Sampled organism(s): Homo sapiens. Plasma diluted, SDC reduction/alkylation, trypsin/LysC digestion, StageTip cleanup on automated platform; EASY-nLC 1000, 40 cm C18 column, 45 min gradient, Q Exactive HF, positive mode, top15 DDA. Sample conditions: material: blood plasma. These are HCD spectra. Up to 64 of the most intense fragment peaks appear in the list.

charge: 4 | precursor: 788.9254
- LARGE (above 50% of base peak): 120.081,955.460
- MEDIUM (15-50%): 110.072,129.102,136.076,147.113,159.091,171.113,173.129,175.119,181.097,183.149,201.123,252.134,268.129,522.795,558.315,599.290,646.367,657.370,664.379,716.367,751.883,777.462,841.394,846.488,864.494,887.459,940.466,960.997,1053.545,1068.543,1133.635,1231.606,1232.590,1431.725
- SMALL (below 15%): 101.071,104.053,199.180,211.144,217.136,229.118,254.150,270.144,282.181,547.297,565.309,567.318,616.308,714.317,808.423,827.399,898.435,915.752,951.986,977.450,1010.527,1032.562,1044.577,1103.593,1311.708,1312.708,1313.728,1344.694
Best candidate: VVHGATVLSPTAVFGTLASLYLGALDHTADR, 99%
Modified residues: none
Monoisotopic mass: 3151.6666 Da
Precursor mass error: +1.9 ppm
Cleavages seen: 20 of 30
Organism: Homo sapiens
Order not fixed by the main ion series: V1-T6, P10-A12, G15-T16, H27-T28, A29-D30
Fragment matches: [(175.119, "y1"), (181.097, "y3^2+"), (599.290, "y5"), (714.317, "y6"), (827.399, "y7"), (898.435, "y8"), (955.460, "y9"), (1068.543, "y10"), (1231.606, "y11"), (616.308, "y11^2+"), (1344.694, "y12"), (1431.725, "y13"), (716.367, "y13^2+"), (751.883, "y14^2+"), (808.423, "y15^2+"), (887.459, "y17^2+"), (960.997, "y18^2+"), (1010.527, "y19^2+"), (565.309, "b6"), (664.379, "b7"), (777.462, "b8"), (864.494, "b9"), (1133.635, "b12"), (567.318, "b12^2+"), (951.986, "y18-H2O^2+"), (547.297, "b6-H2O"), (646.367, "b7-H2O"), (846.488, "b9-H2O"), (1044.577, "b11-H2O"), (522.795, "b11-H2O^2+"), (558.315, "b12-H2O^2+"), (171.113, "int(AV)"), (173.129, "int(TV-CO)"), (201.123, "int(TV)"), (229.118, "int(LD)"), (252.134, "int(PTA-H2O)"), (270.144, "int(PTA)"), (110.072, "imm H"), (120.081, "imm F"), (136.076, "imm Y")]